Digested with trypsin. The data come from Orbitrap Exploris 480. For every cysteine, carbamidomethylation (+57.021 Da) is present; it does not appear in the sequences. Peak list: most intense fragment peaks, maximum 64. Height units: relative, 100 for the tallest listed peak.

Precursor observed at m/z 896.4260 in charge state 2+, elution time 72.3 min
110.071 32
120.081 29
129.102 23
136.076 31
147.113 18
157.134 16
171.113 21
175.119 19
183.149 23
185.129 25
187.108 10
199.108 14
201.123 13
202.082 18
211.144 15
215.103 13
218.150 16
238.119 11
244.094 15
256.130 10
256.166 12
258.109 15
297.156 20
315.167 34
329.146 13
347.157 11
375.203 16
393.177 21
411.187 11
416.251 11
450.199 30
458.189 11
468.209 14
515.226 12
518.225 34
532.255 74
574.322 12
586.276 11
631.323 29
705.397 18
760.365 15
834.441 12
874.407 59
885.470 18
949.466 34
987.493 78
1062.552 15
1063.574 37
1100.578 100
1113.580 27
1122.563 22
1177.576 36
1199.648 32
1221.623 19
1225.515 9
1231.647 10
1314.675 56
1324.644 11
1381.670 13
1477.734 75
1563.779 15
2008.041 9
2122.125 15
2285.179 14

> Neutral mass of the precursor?
1790.837 Da, where the mass equals 2 times (m/z − 1.00728).

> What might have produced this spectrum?
(-17.03)-QTPTGFDIDLM(+15.99)NEIAK (very high)

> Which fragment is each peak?
147.113 y1; 218.150 y2; 574.322 y5; 834.441 y7; 949.466 y8; 1062.552 y9; 1177.576 y10; 1324.644 y11; 1381.670 y12; 411.187 b4; 468.209 b5; 129.102 y1-H2O; 201.123 y2-NH3; 885.470 y8-CH4SO; 1113.580 y10-CH4SO; 393.177 b4-H2O; 450.199 b5-H2O; 120.081 imm. F
Probable co-eluting peptide: NSIYDVLINEVPMER [z=2] - 175.119 y1; 202.082 b2; 315.167 b3; 532.255 y4; 631.323 y5; 760.365 y6; 874.407 y7; 987.493 y8; 1100.578 y9; 1199.648 y10; 1314.675 y11; 1477.734 y12